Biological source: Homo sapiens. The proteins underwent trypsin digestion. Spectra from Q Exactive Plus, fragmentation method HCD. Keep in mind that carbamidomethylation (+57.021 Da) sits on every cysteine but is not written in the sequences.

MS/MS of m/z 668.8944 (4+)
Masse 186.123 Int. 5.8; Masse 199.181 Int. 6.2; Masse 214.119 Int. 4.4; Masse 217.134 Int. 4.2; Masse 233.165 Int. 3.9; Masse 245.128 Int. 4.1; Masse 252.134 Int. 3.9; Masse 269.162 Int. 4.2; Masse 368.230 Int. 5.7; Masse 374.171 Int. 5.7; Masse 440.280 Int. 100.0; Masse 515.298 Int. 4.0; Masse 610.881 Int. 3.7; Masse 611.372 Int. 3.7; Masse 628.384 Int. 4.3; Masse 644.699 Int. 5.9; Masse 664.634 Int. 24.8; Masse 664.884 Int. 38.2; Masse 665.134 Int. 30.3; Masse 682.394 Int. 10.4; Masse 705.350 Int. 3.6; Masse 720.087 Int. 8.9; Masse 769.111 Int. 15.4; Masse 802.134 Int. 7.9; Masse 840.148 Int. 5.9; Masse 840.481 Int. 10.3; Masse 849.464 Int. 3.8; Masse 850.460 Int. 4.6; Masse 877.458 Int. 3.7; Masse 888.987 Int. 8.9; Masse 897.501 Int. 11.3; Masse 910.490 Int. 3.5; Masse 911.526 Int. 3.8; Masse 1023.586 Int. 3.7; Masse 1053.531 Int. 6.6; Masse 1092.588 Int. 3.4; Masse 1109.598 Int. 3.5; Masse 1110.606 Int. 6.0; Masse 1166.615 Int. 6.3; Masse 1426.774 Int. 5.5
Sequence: (+26)-KNVFIIGATNRPDIIDPAILRPGR, probability 0.25
Neutral mass: 2671.548 Da
Fragment ions:
Masse 186.123 Int. 5.8 = int(NV-28); Masse 199.181 Int. 6.2 = ?; Masse 214.119 Int. 4.4 = int(NV); Masse 217.134 Int. 4.2 = ?; Masse 233.165 Int. 3.9 = ?; Masse 245.128 Int. 4.1 = ?; Masse 252.134 Int. 3.9 = b2-17; Masse 269.162 Int. 4.2 = b2; Masse 368.230 Int. 5.7 = b3; Masse 374.171 Int. 5.7 = ?; Masse 440.280 Int. 100.0 = y8(2+); Masse 515.298 Int. 4.0 = b4; Masse 610.881 Int. 3.7 = y11(2+); Masse 611.372 Int. 3.7 = ?; Masse 628.384 Int. 4.3 = b5; Masse 644.699 Int. 5.9 = y18(3+); Masse 664.634 Int. 24.8 = parent-17(4+); Masse 664.884 Int. 38.2 = parent-17(4+) 13C; Masse 665.134 Int. 30.3 = parent-17(4+) 13C2; Masse 682.394 Int. 10.4 = y19(3+); Masse 705.350 Int. 3.6 = ?; Masse 720.087 Int. 8.9 = y20(3+); Masse 769.111 Int. 15.4 = y21(3+); Masse 802.134 Int. 7.9 = y22(3+); Masse 840.148 Int. 5.9 = y23(3+); Masse 840.481 Int. 10.3 = y23(3+) 13C; Masse 849.464 Int. 3.8 = ?; Masse 850.460 Int. 4.6 = ?; Masse 877.458 Int. 3.7 = ?; Masse 888.987 Int. 8.9 = b16-17(2+); Masse 897.501 Int. 11.3 = b16(2+); Masse 910.490 Int. 3.5 = ?; Masse 911.526 Int. 3.8 = ?; Masse 1023.586 Int. 3.7 = ?; Masse 1053.531 Int. 6.6 = ?; Masse 1092.588 Int. 3.4 = ?; Masse 1109.598 Int. 3.5 = ?; Masse 1110.606 Int. 6.0 = ?; Masse 1166.615 Int. 6.3 = ?; Masse 1426.774 Int. 5.5 = ?